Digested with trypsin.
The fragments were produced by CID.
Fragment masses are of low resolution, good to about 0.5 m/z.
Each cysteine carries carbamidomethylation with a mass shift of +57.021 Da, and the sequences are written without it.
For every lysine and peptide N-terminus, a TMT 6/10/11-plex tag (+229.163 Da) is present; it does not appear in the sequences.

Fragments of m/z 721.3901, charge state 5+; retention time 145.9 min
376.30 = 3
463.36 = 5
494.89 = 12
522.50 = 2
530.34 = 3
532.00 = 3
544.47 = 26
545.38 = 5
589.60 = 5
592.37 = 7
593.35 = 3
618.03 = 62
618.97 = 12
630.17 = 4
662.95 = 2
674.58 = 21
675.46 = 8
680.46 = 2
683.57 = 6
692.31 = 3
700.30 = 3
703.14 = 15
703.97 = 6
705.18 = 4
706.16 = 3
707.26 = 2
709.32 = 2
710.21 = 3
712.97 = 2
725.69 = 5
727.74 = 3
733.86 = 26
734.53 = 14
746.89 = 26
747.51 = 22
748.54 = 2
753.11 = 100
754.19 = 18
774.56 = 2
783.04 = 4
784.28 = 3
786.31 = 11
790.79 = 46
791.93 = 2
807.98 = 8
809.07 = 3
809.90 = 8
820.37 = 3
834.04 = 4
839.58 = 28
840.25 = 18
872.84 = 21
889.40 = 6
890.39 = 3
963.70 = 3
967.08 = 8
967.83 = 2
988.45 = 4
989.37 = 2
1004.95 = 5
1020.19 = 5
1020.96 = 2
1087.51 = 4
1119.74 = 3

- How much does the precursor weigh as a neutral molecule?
  Computed: 3601.914 Da. Method: (m/z − 1.00728) × 5.

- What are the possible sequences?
  CLAAEDVVFIGPDTHAIQAMGDKIESK, 0.99

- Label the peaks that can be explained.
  [(753.11, "y17^3"), (618.03, "y7^2 or b9^2"), (790.79, "y18^3"), (839.58, "y11^2 or y19^3"), (544.47, "b8^2"), (733.86, "y16^3"), (674.58, "b10^2 or y8-H2O^2"), (872.84, "y20^3"), (703.14, "b11^2"), (494.89, "b7^2"), (967.08, "b23^3"), (592.37, "y3"), (889.40, "b6"), (463.36, "y2"), (1020.19, "b17^2"), (988.45, "b7"), (1087.51, "b8"), (376.30, "y1"), (593.35, "y3 isotope"), (890.39, "b6 isotope"), (989.37, "b7 isotope")]